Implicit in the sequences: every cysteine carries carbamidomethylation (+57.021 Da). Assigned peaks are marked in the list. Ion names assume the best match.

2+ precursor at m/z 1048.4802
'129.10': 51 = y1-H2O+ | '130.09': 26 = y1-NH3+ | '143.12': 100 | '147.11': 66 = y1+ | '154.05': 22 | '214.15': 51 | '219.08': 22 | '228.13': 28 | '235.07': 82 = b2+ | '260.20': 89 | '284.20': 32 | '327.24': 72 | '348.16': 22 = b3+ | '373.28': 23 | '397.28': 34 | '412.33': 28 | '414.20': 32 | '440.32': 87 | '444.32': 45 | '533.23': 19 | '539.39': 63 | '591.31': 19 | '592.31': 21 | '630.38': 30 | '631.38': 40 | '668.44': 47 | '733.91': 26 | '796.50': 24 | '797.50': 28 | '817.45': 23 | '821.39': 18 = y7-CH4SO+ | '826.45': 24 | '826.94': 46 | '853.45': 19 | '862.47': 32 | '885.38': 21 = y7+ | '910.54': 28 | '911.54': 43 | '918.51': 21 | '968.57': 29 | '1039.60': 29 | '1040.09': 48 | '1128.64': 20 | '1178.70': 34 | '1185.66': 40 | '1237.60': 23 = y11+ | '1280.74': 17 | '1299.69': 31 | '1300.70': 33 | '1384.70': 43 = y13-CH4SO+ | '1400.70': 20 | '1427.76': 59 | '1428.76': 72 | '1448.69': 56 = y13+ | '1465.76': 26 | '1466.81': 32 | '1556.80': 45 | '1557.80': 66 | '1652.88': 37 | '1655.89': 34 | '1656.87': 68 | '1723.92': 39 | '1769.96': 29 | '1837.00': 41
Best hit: SM[+15.9949]LNADPNGPVVMM[+15.9949]ITDMK, probability 40% / SM[+15.9949]LNADPNGPVVM[+15.9949]MITDMK, probability 40% / SM[+15.9949]LNADPNGPVVMMITDM[+15.9949]K, probability 10%

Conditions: Recorded for this sample: organism: Metallosphaera javensis; material: whole cells; treatment: none (host monoculture). Digestion: trypsin. Instrument: Orbitrap Exploris 480; fragmentation: HCD.